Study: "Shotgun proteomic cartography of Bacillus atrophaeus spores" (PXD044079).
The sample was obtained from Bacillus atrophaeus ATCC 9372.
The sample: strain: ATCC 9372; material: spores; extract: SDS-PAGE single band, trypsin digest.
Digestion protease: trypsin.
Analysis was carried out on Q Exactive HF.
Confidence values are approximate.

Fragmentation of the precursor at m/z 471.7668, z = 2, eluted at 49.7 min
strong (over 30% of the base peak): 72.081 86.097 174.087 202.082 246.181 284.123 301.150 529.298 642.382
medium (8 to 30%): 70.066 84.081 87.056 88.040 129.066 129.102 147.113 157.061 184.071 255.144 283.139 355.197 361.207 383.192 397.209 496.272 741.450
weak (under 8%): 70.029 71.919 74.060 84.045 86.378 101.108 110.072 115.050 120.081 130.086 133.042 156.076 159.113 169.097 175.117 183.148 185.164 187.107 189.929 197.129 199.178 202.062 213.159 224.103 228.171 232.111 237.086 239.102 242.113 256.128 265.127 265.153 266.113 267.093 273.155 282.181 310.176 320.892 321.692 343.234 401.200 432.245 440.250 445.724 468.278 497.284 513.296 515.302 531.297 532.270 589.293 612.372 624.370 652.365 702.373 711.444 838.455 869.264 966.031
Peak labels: 147.11 [y1 +K]; 246.18 [y2 +V]; 361.21 [y3 +D]; 432.25 [y4 +A]; 529.30 [y5 +P]; 265.15 [y5++]; 642.38 [y6 +L]; 321.69 [y6++]; 741.45 [y7 +V]; 202.08 [b2 +NS]; 301.15 [b3 +V]; 129.10 [y1-H2O]; 130.09 [y1-NH3]; 228.17 [y2-H2O]; 624.37 [y6-H2O]; 184.07 [b2-H2O]; 283.14 [b3-H2O]; 284.12 [b3-NH3]; 397.21 [b4-NH3]; 87.06 [a1]; 174.09 [a2]; 273.16 [a3]; 159.11 [int(SV-CO)]; 169.10 [int(PA)]; 185.16 [int(VL-CO)]; 187.11 [int(SV)]; 213.16 [int(VL)]; 282.18 [int(LPA)]; 383.19 [int(PADV)]; 70.07 [immonium P]; 72.08 [immonium V]; 84.08 [immonium K-NH3]; 86.10 [immonium L/I]; 88.04 [immonium D]; 101.11 [immonium K]
Sequences that fit: {"NSVLPADVK": "firm"}
Modifications: none
Calculated monoisotopic mass: 941.5182 Da
Precursor error: +0.9 ppm
Cleavages seen: 7 of 8
Source protein: Transketolase (BATR1942_06975, A0ABM5LWU4)
Location: 600-608
Precursor neutral mass: 941.519 Da
Stretches of unproven order: N1-S2